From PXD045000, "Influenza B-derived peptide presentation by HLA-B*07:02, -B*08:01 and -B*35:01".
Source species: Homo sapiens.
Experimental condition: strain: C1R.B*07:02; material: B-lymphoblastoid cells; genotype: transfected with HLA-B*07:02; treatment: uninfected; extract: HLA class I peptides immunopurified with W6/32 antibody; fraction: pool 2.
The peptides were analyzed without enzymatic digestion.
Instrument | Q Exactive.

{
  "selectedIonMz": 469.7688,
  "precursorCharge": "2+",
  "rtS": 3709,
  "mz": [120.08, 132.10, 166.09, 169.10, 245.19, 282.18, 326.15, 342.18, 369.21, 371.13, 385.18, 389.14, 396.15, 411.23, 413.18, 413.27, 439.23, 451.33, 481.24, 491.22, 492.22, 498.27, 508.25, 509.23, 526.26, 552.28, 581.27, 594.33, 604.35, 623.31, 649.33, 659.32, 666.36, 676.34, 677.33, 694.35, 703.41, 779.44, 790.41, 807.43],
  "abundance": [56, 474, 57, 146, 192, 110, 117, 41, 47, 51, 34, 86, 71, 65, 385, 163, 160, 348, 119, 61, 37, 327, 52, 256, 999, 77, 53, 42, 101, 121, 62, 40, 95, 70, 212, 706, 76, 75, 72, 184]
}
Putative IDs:
1. SPNNIPALL: confident
Chemical formula: C42H71N11O13
Matched intensity: 79%
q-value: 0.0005
From protein: RNA polymerase-associated protein CTR9 homolog (CTR9, Q6PD62)
Measured neutral mass: 937.523 Da
Fragment assignments:
132.10 → y1
169.10 → internal PA
245.19 → y2
282.18 → internal IPA
326.15 → internal PNN
342.18 → internal NNI
385.18 → a4
396.15 → b4-17
413.18 → b4
413.27 → y4
439.23 → internal PNNI
498.27 → a5
508.25 → b5-18
509.23 → b5-17
526.26 → b5
623.31 → b6
666.36 → a7
676.34 → b7-18
677.33 → b7-17
694.35 → b7
779.44 → a8
790.41 → b8-17
807.43 → b8